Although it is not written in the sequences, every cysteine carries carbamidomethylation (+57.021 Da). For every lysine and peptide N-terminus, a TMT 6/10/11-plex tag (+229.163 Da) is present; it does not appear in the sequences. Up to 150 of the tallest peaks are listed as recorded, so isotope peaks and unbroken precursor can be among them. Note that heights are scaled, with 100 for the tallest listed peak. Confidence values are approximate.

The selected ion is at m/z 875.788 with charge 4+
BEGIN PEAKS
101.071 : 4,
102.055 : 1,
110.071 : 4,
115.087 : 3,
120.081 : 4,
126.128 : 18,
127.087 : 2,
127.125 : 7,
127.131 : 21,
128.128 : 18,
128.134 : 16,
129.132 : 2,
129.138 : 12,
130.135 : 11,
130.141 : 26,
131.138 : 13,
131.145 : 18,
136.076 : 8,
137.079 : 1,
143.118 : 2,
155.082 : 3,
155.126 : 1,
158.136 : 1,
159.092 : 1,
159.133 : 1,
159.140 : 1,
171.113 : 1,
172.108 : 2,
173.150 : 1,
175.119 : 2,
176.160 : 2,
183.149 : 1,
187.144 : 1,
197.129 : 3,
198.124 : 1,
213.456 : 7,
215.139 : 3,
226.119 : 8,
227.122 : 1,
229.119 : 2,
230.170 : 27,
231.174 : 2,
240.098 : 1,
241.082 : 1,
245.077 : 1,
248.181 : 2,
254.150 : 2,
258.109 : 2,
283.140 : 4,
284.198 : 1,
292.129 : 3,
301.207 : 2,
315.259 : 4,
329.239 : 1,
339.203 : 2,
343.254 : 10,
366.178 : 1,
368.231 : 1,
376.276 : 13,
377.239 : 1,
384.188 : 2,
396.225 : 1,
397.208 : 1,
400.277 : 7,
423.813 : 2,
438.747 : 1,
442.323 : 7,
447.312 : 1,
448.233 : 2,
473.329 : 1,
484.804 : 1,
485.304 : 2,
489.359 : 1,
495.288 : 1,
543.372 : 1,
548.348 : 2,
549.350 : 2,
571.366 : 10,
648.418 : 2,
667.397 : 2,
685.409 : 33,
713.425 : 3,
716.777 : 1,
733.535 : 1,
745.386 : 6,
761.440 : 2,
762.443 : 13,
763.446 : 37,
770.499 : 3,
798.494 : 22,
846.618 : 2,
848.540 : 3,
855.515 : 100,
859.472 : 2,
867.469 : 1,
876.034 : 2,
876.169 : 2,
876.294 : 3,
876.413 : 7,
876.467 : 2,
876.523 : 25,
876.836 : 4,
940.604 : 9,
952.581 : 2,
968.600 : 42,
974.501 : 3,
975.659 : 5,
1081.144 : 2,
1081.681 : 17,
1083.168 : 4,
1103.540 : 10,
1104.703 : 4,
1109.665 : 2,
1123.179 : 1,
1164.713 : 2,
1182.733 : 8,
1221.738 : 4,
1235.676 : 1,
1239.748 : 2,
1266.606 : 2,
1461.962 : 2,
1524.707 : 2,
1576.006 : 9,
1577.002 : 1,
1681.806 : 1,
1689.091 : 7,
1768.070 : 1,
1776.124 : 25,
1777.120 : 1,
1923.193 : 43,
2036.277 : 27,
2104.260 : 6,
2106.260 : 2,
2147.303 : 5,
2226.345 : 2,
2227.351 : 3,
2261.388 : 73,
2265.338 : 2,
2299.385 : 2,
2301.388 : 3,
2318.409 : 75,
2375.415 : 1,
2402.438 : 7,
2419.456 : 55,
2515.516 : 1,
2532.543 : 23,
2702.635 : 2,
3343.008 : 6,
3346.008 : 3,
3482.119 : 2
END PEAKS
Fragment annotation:
- Imm-Q, 101.071
- Imm-E, 102.055
- Imm-F, 120.081
- tag reporter, 126.128
- int GP-CO, 127.087
- tag reporter, 127.125
- tag reporter, 127.131
- tag reporter, 128.128
- tag reporter, 128.134
- tag reporter, 129.132
- tag reporter, 129.138
- tag reporter, 130.135
- tag reporter, 130.141
- tag reporter, 131.138
- tag reporter, 131.145
- int LG-CO, 143.118
- int GP, 155.082
- int LG, 171.113
- int LT-CO, 187.144
- int LT-H2O, 197.129
- int PQ-CO, 198.124
- int LT, 215.139
- int PQ, 226.119
- int PQ 13C, 227.122
- int VE, 229.119
- whole tag, 230.170
- whole tag 13C, 231.174
- int GPQ, 283.140
- int LGI, 284.198
- a1, 315.259
- int PQL, 339.203
- b1, 343.254
- y1, 376.276
- int TGPQ, 384.188
- int GPQL, 396.225
- y3 2+, 423.813
- b2, 442.323
- a3, 543.372
- b3, 571.366
- b4-H2O, 667.397
- b4, 685.409
- y2, 733.535
- a5, 770.499
- b5, 798.494
- y3, 846.618
- b6, 855.515
- a7, 940.604
- b7, 968.600
- y4, 975.659
- b8, 1081.681
- y5, 1104.703
- b9-H2O, 1164.713
- b9, 1182.733
- b10-H2O, 1221.738
- b10, 1239.748
- y6, 1461.962
- y7, 1576.006
- y7 13C, 1577.002
- y8, 1689.091
- y9, 1776.124
- y9 13C, 1777.120
- y10, 1923.193
- y11, 2036.277
- y12-NH3, 2147.303
- y13, 2261.388
- y14-NH3, 2301.388
- y14, 2318.409
- y15-NH3, 2402.438
- y15, 2419.456
- y16-NH3, 2515.516
- y16, 2532.543
- y18, 2702.635
Top hit: IVENLGILTGPQLFSLNKEELKK 99%
Monoisotopic mass: 3499.1201 Da; Share of listed intensity explained: 78%; Bond coverage: 21 of 22; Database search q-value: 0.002; Organism: Homo sapiens; Neutral mass: 3499.123 Da; Order not shown by the fragments: P11-Q12

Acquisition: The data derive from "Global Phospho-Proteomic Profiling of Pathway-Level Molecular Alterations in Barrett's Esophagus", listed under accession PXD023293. In terms of species, the sample is from Homo sapiens. Recorded for this sample: material: esophageal biopsy; multiplexed: Barrett's esophagus, paired adjacent normal and non-Barrett's control biopsies. Enzymatic digestion was performed using trypsin. MS used: Q Exactive HF-X. These are deconvoluted peaks, so an ion of higher charge, the precursor included, can appear at its 1+ m/z.